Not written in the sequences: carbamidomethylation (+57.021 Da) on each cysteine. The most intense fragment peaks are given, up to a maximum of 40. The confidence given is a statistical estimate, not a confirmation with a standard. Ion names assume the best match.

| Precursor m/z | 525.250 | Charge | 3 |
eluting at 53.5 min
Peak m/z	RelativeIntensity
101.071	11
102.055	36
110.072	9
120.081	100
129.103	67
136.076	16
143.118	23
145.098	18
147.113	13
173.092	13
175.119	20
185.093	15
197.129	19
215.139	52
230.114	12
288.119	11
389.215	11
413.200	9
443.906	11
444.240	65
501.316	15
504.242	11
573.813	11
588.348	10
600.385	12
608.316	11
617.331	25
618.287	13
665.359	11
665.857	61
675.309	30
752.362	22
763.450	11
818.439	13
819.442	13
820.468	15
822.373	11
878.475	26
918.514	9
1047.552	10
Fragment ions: 175.119 is y1 | 389.215 is y3 | 504.242 is y4 | 618.287 is y5 | 675.309 is y6 | 822.373 is y7 | 752.362 is b6 | 102.055 is immonium E | 120.081 is immonium F | 136.076 is immonium Y
Assignment: KFYPSEFGNDVDR, probability 0.99
PTMs: none
Formula: C71H100N18O23
Monoisotopic mass: 1572.7209 Da
Backbone bonds with an ion: 6 of 12
Neutral mass: 1572.728 Da
Residues whose order the peaks leave open: K1-E6, V11-D12

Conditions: Sample conditions: material: tempeh; extract: SDS lysate, S-Trap tryptic peptides. Enzyme used for proteolysis: trypsin. MS instrument: Orbitrap Exploris 480 | fragmentation: HCD.